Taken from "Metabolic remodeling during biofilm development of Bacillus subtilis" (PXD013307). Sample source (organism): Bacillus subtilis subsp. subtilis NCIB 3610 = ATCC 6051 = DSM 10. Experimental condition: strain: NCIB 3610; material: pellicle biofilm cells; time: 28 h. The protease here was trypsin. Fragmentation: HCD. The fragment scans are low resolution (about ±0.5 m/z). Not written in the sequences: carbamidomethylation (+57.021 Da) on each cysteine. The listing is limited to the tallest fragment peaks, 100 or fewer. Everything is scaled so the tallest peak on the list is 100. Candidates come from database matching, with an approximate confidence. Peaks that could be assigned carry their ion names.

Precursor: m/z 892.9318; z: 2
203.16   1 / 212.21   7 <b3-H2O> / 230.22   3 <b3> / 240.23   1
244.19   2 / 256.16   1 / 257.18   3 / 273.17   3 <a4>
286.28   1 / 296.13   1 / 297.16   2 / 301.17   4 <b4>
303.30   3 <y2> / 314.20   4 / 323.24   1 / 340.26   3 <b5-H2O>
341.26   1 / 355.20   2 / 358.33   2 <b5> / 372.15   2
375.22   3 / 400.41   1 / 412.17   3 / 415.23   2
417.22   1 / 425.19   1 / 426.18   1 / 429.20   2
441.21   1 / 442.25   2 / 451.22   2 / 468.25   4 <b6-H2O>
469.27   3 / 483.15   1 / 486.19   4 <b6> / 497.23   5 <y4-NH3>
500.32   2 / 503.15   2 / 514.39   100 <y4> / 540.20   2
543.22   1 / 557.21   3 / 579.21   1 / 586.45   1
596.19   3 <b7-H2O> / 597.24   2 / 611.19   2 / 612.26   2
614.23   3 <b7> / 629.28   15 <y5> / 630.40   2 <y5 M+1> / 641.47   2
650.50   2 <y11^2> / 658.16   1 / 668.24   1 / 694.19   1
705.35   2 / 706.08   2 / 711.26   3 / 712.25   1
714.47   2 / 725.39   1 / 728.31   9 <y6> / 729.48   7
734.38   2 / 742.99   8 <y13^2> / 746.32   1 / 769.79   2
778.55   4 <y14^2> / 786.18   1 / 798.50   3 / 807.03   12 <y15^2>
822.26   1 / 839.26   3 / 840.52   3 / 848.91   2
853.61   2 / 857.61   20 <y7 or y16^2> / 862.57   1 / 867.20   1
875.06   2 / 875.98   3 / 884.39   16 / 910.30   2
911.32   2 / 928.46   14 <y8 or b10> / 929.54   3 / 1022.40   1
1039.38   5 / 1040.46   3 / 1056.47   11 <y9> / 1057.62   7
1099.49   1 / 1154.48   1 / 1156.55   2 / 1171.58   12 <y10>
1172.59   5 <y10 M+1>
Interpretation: ATGAGQQDQAEVDPNKR
Est. probability: 99%
Mods: none; Bonds covered: 11 of 16; Protein's organism: Bacillus subtilis; Observed mass: 1783.849 Da